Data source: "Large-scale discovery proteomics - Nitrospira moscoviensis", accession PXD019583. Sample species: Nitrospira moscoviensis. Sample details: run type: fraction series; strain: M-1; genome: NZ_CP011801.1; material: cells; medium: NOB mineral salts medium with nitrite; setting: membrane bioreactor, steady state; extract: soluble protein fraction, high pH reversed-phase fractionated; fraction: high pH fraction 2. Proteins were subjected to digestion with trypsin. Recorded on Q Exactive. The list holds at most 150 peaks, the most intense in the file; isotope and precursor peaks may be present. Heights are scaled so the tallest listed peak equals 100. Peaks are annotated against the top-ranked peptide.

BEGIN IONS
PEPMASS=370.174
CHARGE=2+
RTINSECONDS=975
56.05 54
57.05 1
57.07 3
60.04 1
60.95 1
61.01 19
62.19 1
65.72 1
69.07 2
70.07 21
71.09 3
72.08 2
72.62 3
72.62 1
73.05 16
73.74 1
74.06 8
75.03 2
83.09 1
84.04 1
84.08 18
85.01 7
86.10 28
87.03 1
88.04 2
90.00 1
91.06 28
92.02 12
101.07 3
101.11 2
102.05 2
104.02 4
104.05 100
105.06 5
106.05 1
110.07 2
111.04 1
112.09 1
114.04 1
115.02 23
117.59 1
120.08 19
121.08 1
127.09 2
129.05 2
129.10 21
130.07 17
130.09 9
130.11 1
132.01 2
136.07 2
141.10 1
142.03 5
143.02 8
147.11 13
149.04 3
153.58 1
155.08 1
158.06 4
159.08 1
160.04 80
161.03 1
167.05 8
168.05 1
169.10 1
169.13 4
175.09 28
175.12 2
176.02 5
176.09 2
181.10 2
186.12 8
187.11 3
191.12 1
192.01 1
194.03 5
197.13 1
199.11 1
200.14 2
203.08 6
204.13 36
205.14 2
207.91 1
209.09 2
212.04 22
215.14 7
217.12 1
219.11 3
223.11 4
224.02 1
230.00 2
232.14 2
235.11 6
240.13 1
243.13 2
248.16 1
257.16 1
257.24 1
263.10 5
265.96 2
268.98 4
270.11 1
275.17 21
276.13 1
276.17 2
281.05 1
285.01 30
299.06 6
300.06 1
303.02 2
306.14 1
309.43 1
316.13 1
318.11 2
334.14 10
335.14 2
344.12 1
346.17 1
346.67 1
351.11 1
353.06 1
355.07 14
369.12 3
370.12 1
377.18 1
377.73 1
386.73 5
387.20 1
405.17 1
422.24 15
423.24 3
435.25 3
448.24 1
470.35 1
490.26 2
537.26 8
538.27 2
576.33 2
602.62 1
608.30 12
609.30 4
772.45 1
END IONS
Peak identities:
* 84.08 = imm(K-NH3)
* 88.04 = imm(D)
* 101.11 = imm(K)
* 104.05 = imm(M)
* 105.06 = imm(M) iso1
* 120.08 = imm(F)
* 121.08 = imm(F) iso1
* 129.10 = y(1)-H2O
* 130.09 = y(1)-NH3
* 130.11 = y(1)-H2O iso1
* 147.11 = y(1)
* 175.09 = a(2)
* 176.09 = a(2) iso1
* 186.12 = y(2)-H2O
* 187.11 = y(2)-NH3
* 203.08 = b(2)
* 204.13 = y(2)
* 205.14 = y(2) iso1
* 257.16 = y(3)-H2O
* 275.17 = y(3)
* 276.17 = y(3) iso1
* 318.11 = b(3)
* 334.14 = internal ADF
* 335.14 = internal ADF iso1
* 405.17 = internal ADFA
* 422.24 = y(4)
* 423.24 = y(4) iso1
* 537.26 = y(5)
* 538.27 = y(5) iso1
* 608.30 = y(6)
* 609.30 = y(6) iso1
Peptide: MADFAGK 0.99
Cleavages seen: 6 of 6 | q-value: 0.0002 | Organism: Nitrospira moscoviensis | Precursor neutral mass: 738.333 Da | Stretches of unproven order: none